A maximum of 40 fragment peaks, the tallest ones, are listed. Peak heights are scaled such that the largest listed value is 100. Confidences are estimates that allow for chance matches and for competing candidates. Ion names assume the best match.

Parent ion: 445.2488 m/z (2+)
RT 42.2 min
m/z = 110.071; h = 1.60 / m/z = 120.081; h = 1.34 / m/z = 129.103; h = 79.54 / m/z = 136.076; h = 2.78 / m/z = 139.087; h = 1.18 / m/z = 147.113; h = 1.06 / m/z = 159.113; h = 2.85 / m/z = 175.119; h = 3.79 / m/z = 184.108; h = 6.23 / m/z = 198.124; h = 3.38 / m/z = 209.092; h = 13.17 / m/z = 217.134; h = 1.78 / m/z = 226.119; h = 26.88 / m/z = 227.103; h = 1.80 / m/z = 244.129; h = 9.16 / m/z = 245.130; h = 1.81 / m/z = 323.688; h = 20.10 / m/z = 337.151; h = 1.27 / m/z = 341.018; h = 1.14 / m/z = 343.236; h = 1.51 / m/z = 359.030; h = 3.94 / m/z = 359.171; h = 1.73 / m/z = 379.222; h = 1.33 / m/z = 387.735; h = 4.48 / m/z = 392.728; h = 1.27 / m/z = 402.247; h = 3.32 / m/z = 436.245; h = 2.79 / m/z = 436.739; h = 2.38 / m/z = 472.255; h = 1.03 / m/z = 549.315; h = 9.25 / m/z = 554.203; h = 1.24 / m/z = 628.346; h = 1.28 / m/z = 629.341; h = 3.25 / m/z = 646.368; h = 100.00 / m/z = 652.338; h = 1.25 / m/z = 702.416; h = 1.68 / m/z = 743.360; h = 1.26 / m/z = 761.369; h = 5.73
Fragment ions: 646.368 = y5; 226.119 = b2-H2O; 323.688 = y5^2; 549.315 = y4; 244.129 = b2; 387.735 = y6^2; 175.119 = y1; 402.247 = y3; 629.341 = y5-NH3; 436.245 = precursor-H2O^2; 436.739 = precursor-NH3^2; 245.130 = int. PF; 227.103 = b2-NH3; 217.134 = int. PF-CO; 359.171 = int. PFN; 120.081 = Imm-F; 379.222 = y6-NH3^2; 472.255 = int. PFNL
Top candidate: DKPFNLR (secure, 99%)
Modifications: none
Molecular formula: C40H64N12O11
Calculated monoisotopic mass: 888.4818 Da
Precursor error: +1.5 ppm
Bonds covered: 5 of 6
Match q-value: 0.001
Neutral mass: 888.483 Da
Termini: one end was not made by the enzyme
Residues the ladder does not order: N5-L6

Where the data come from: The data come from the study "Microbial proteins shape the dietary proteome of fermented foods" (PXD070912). Recorded for this sample: material: tempeh; extract: SDS lysate, S-Trap tryptic peptides. Enzyme used for proteolysis: trypsin. Instrument = Orbitrap Exploris 480; fragmentation = HCD.